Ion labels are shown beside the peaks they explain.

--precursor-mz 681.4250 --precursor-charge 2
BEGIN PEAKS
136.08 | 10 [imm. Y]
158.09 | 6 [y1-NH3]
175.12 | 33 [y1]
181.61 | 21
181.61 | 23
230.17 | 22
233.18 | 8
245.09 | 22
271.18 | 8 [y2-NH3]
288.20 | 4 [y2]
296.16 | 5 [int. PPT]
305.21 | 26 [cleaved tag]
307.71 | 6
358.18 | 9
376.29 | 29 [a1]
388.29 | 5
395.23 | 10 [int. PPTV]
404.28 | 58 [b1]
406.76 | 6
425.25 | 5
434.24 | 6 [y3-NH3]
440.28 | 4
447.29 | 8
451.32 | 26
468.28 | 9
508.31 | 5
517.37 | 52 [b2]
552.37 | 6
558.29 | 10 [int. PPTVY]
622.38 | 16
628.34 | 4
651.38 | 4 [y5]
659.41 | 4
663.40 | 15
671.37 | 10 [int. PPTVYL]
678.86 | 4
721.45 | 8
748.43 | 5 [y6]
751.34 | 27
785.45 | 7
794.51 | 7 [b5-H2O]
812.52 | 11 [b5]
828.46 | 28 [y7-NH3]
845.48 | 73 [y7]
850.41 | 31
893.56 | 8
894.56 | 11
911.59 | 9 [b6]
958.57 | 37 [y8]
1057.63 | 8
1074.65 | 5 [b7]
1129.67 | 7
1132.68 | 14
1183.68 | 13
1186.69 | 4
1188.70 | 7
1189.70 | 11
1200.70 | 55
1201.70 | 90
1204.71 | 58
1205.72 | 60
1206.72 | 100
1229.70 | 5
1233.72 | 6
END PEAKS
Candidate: [+304.2071]-VLPPTVYLR (very strong)
Mods: a TMTpro tag on the N-terminus
Formula: C59[13C]7H109N13[15N]2O15
Theoretical neutral mass: 1360.8403 Da
Precursor error: -3.6 ppm
Matched intensity: 37%
Cleavages seen: 8 of 8
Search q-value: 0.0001
Protein: Probable cysteine--tRNA ligase, mitochondrial (CARS2, Q9HA77)
Position in protein: 156-164
Taxon: Homo sapiens
Measured neutral mass: 1360.835 Da

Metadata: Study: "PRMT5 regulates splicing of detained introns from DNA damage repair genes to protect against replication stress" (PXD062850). Species of origin: Homo sapiens. Digestion: trypsin. Mass spectrometer Orbitrap Eclipse, fragmentation HCD.